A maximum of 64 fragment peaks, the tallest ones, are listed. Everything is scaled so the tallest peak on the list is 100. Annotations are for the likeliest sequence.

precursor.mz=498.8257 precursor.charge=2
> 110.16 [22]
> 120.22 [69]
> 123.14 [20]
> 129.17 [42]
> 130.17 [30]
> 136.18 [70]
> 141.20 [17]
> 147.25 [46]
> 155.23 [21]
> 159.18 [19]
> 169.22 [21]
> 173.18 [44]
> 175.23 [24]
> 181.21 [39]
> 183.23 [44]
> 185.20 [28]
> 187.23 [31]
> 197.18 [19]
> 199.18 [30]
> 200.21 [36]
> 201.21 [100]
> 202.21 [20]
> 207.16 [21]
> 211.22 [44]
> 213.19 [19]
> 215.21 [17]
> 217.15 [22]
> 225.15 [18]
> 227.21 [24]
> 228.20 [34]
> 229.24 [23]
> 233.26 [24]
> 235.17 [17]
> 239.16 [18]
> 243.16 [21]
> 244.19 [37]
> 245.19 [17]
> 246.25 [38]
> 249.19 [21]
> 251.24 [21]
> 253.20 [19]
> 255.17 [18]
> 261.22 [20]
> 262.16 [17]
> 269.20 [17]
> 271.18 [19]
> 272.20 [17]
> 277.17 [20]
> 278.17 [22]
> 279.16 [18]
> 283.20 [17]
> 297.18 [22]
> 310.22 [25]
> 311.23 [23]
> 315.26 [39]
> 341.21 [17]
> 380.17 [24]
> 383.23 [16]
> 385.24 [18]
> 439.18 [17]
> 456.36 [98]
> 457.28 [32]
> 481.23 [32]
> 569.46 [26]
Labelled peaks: 147.25 [y1 +K], 246.25 [y2 +V], 456.36 [y4 +PI], 569.46 [y5 +I], 201.21 [b2 +LS], 315.26 [b3 +N], 129.17 [y1-H2O], 228.20 [y2-H2O], 297.18 [b3-H2O], 173.18 [a2], 457.28 [y4 iso1]
Leading candidate: LSNIIPIVK
Posterior probability: 0.99
Molecular formula: C47H85N11O12 | Error: -1.1 ppm | Matched intensity: 29% | Source protein: tRNA (guanine(37)-N1)-methyltransferase (LOC102655612, A0A7M7MP92) | Location: 62-70 | Species: Apis mellifera

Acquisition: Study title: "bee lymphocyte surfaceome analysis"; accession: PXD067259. Origin (species): Apis mellifera. Recorded for this sample: material: hemocytes; extract: cell-surface tryptic shaving peptides. Cleavage enzyme: trypsin. Acquisition: HCD on Orbitrap Exploris 240. The fragment scans are low resolution (about ±0.5 m/z).